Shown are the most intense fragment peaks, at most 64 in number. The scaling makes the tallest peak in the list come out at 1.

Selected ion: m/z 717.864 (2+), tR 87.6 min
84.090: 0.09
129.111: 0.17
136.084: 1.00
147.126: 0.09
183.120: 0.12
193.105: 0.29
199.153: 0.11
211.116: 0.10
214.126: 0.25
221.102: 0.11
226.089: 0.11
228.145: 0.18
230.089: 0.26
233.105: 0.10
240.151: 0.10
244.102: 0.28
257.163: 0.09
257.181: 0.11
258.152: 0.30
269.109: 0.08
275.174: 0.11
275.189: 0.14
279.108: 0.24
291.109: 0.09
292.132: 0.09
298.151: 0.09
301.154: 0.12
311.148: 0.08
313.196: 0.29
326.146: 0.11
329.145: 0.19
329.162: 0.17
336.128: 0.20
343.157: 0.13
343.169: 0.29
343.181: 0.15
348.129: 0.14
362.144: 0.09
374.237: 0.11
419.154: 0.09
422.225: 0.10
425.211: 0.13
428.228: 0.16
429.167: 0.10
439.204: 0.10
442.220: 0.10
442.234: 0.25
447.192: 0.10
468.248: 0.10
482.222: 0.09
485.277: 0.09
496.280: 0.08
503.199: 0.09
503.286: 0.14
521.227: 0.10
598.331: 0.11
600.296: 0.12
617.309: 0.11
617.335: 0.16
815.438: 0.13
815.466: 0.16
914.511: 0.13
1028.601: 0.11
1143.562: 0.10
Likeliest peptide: AGYDGGVVVNEVQK
Reliability: 0.90
Calculated monoisotopic mass: 1433.7151 Da
Bonds covered: 7 of 13
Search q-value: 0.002
Source protein: Chaperonin GroEL (groEL, Q9ZN50)
Residues: 455-468
Taxon: Helicobacter pylori
Precursor neutral mass: 1433.713 Da
What each peak is: 257.163 y(2)-H2O | 258.152 y(2)-NH3 | 275.174 y(2) | 292.132 b(3) | 374.237 y(3) | 485.277 y(4)-H2O | 503.199 b(6)-H2O | 503.286 y(4) | 600.296 y(5)-NH3 | 617.335 y(5) | 815.466 y(7) | 1028.601 y(10) | 1143.562 b(12)-NH3

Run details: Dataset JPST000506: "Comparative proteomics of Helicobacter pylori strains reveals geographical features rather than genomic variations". Experimental condition: organism: Helicobacter pylori. Enzyme used for proteolysis: trypsin.